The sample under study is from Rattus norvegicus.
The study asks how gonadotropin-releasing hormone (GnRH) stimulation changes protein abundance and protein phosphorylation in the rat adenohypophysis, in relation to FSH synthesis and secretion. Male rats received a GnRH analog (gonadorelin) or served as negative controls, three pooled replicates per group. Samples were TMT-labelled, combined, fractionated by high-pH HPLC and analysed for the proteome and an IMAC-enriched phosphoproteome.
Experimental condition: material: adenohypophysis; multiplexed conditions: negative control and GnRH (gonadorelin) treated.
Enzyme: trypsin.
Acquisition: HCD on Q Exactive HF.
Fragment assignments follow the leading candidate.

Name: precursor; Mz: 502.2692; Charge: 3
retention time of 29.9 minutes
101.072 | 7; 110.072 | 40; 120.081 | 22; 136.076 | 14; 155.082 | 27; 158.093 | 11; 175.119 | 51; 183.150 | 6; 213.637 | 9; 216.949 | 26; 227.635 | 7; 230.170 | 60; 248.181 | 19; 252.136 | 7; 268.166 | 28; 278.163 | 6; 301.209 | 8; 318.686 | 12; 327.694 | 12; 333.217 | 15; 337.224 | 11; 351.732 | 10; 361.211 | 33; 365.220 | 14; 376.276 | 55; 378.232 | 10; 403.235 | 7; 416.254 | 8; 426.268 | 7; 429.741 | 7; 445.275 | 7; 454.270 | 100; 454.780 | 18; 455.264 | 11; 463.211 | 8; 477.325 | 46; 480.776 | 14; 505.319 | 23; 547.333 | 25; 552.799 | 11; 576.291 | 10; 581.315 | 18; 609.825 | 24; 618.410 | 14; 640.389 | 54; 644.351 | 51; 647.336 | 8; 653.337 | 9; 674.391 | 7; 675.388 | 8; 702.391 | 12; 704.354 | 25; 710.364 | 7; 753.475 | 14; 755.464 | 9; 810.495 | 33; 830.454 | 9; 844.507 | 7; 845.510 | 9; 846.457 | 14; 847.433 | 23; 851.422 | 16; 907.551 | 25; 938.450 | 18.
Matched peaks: y1 +R = 175.119; y3 +C[Carbamidomethyl]Q = 463.211; y4 +L = 576.291; y5 +A = 647.336; y6 +G = 704.354; y7 +F = 851.422; y8 +S = 938.450; b2 +[TMT6plex]-SH = 454.270; b2^2+ = 227.635; b4^2+ +IS = 327.694; b6^2+ +FG = 429.741; y1-NH3 = 158.093; b4-H2O^2+ = 318.686; a2 = 426.268; imm(Q) = 101.072; imm(H) = 110.072; imm(F) = 120.081; cleaved tag = 230.170
Call: [TMT6plex]-SHISFGALC[Carbamidomethyl]QR [0.99]
PTMs: a TMT 6/10/11-plex tag on the N-terminus and carbamidomethylation on C9
Chemical formula: C62[13C]4H106N19[15N]O18S
Precursor mass error: +2.6 ppm
Explained intensity: 34%
Cleavages seen: 8 of 10
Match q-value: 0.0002
Residues whose order the peaks leave open: S1-H2, C9-Q10